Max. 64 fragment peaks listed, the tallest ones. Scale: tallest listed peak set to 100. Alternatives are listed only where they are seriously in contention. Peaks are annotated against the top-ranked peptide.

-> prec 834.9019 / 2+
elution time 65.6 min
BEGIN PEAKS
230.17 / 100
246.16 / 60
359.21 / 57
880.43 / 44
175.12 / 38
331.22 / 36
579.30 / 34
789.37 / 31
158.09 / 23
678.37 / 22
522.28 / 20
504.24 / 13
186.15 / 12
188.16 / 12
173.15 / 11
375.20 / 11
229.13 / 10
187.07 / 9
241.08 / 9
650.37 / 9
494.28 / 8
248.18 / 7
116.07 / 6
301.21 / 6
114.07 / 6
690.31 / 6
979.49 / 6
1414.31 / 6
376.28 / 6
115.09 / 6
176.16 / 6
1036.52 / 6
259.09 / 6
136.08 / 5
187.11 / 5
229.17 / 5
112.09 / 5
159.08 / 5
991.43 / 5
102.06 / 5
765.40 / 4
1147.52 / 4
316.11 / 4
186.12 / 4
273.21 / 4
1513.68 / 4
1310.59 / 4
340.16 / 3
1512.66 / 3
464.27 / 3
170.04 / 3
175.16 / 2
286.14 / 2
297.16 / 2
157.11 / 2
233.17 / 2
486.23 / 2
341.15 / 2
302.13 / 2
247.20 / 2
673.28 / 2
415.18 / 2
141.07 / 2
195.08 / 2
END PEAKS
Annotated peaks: 230.17: tag ion; 246.16: y2+; 359.21: b1+; 880.43: b6+; 175.12: y1+; 331.22: a1+; 579.30: b3+; 789.37: y7+; 158.09: y1-NH3+; 678.37: b4+; 522.28: b2+; 504.24: y4+; 375.20: y3+; 229.13: y2-NH3+; 187.07: int. GE; 241.08: int. EE-H2O; 650.37: a4+; 494.28: a2+; 690.31: y6+; 979.49: b7+; 1036.52: b8+; 259.09: int. EE; 136.08: imm. Y; 187.11: int. VS; 112.09: imm. R-NH3; 159.08: int. GE-CO; 991.43: y9+; 102.06: imm. E; 765.40: b5+; 1147.52: y11+; 316.11: int. GEE; 1310.59: y12+; 286.14: int. VGE; 157.11: y1-H2O+; 486.23: y4-H2O+; 302.13: int. VSD; 673.28: y6-NH3+; 415.18: int. VGEE
First choice: (+229.16)-EYGVSDVGEEEAR
Match confidence: 99%
Not ruled out: n/a
Mods: a TMT 6/10/11-plex tag on the N-terminus
Molecular formula: C67[13C]4H110N17[15N]O28
Explained intensity: 83%
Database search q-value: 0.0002
Protein: Uncharacterized protein (EMIHUDRAFT_471657, R1FB14)
Location: 276-288
Organism: Emiliania huxleyi

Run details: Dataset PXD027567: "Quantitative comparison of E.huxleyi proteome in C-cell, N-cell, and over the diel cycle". Sample origin: Emiliania huxleyi. The protease here was trypsin. Acquisition details: instrument Q Exactive HF, fragmentation HCD.